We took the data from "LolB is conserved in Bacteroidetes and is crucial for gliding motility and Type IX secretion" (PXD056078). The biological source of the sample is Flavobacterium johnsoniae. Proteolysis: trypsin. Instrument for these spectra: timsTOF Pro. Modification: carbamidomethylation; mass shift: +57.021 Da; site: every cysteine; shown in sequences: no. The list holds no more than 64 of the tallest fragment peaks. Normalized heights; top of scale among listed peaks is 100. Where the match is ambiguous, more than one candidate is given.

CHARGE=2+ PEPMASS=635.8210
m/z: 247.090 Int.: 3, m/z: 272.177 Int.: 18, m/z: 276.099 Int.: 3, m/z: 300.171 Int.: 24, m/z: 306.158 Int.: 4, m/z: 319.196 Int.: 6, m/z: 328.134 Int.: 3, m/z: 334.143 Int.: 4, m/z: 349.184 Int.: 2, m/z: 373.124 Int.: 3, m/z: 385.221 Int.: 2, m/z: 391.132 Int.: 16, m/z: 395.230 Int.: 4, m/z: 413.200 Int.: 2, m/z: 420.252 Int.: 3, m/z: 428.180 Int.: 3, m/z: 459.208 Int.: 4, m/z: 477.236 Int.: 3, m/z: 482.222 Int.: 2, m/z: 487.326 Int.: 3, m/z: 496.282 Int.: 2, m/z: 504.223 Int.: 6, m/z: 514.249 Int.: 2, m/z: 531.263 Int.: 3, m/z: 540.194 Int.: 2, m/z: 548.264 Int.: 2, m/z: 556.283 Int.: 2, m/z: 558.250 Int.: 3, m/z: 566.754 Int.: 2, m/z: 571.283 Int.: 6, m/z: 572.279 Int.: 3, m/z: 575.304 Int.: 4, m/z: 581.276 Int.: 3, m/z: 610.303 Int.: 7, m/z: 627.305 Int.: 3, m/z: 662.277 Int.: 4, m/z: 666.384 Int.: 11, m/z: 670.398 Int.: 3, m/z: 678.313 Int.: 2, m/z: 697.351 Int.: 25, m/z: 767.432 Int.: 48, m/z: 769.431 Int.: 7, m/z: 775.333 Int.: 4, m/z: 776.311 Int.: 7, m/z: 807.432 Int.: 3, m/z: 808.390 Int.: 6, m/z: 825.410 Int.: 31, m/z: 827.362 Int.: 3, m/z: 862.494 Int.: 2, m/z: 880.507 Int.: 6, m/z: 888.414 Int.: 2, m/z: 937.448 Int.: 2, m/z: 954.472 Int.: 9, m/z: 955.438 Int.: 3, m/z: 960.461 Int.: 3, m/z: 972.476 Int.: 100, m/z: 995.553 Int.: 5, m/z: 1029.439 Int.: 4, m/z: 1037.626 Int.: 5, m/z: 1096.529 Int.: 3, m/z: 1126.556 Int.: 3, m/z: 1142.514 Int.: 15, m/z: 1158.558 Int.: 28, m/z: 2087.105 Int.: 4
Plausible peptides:
  SGMDITFVTTAK (99%)
PTMs: none
Molecular formula: C55H91N13O19S
Monoisotopic mass: 1269.6275 Da
Precursor error: -0.0 ppm
Bond coverage: 6 of 11
Source protein: Large ribosomal subunit protein uL5 (rplE, A5FMY8)
Location: 153-164
Cleavage: one end was not made by the enzyme
Fragment ions:
* 767.432 = y7
* 391.132 = b4
* 666.384 = y6
* 880.507 = y8
* 319.196 = y3
* 995.553 = y9
* 477.236 = internal-DITF
* 627.305 = precursor-NH3^2
* 373.124 = b4-H2O
* 276.099 = b3
* 420.252 = y4
* 862.494 = y8-H2O